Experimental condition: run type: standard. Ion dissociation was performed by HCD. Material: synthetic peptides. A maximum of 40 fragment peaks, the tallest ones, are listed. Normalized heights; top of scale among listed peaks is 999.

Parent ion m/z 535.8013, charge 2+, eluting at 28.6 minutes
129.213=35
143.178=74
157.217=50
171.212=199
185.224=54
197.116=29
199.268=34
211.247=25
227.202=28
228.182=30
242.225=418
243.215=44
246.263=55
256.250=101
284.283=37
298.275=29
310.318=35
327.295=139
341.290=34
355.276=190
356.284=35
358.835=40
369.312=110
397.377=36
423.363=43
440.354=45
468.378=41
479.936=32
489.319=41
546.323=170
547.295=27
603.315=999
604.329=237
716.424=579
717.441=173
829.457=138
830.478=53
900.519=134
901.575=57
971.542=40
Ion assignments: {"y9": 829.46, "y11 +AA": 971.54}
Top candidate: VAALLGGGGEAR
Est. probability: 0.60
Precursor neutral mass: 1069.588 Da